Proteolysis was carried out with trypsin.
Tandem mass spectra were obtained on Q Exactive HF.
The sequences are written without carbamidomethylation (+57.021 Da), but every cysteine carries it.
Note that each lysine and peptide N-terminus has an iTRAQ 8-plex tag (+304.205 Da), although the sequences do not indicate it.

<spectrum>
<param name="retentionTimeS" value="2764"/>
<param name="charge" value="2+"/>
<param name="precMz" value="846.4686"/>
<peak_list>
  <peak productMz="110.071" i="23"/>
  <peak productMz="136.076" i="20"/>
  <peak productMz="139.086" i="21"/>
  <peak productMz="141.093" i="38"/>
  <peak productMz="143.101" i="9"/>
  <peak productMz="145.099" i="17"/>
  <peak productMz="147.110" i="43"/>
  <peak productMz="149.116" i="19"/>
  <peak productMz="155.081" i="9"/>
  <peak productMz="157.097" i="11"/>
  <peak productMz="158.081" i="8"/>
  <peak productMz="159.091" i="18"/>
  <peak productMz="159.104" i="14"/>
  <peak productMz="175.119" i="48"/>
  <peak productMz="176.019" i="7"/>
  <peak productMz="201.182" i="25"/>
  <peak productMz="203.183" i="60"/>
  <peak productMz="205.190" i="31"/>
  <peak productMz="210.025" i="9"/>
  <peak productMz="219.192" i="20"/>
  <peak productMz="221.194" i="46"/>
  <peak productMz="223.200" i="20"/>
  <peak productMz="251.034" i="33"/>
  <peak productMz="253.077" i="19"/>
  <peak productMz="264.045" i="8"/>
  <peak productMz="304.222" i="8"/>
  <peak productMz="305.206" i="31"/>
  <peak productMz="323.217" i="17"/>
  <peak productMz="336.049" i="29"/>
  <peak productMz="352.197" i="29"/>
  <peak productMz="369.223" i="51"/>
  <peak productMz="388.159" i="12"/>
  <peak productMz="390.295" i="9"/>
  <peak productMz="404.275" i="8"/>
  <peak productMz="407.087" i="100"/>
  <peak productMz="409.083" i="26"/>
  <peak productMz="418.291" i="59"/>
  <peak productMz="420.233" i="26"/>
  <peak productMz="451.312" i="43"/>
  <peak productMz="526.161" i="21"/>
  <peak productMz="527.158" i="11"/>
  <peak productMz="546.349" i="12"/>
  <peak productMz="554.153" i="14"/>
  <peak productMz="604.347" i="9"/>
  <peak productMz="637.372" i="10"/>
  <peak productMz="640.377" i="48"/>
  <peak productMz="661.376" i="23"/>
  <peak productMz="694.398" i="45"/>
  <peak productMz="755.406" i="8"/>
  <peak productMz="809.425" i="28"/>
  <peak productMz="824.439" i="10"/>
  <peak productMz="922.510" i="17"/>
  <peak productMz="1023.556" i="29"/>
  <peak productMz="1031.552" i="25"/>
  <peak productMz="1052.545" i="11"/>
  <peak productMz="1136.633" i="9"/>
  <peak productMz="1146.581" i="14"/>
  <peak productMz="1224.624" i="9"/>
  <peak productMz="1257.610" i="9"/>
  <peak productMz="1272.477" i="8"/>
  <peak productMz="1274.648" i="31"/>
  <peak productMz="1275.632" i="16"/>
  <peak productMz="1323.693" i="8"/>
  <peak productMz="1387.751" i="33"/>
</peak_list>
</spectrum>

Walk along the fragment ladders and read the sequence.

Neutral precursor mass: 1690.923 Da, from m/z 846.4686 at charge 2+.

In the y series, reading runs from the C-terminus and begins at water plus a proton (19.018):
y1 175.119: +156.101 = R
y3 369.223: +194.104 = perhaps P + P
y? 640.377: +271.154 = an unassigned stretch
y? 755.406: +115.029 = D
y? 1031.552: +276.146 = maybe L/I + Y; order not shown
y? 1146.581: +115.029 = D
y? 1274.648: +128.067 = Q
From the last y ion up to MH+: 417.28 = L/I with the terminal +304.21

The b ions, taken from the N-terminus, build up from a proton (1.007):
b1 418.291: +417.284 = L/I with the terminal +304.21
b2 546.349: +128.058 = Q
b3 661.376: +115.027 = D
b4 824.439: +163.063 = Y
b6 1052.545: +228.106 = maybe D + L/I, or E + V, or M + P; order not shown
b8 1224.624: +172.079 = maybe A + T; order not shown
b9 1323.693: +99.069 = V
From the end of the b ladder to the whole peptide (MH+, less water): 350.23 = an unassigned stretch

Across the two ladders, b 824.439 to the complement of y 755.406: 113.09 = L/I

These singly charged ions give only part of the sequence: LQDYLD(172.079 Da)V(194.104 Da)R. Each L may be isoleucine.

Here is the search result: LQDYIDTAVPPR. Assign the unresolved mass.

TA accounts for the 172.079 gap (calc. 172.085).
PP accounts for the 194.104 gap (calc. 194.106).
Calculated mass 1690.920 Da; observed 1690.923 Da.

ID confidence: 99%
Assigned peaks: 175.119 -> y1, 369.223 -> y3, 640.377 -> y6, 755.406 -> y7, 1031.552 -> y9, 1146.581 -> y10, 1274.648 -> y11, 418.291 -> b1, 546.349 -> b2, 661.376 -> b3, 824.439 -> b4, 1052.545 -> b6, 1224.624 -> b8, 1323.693 -> b9, 352.197 -> y3-NH3, 1257.610 -> y11-NH3, 390.295 -> a1, 136.076 -> imm(Y)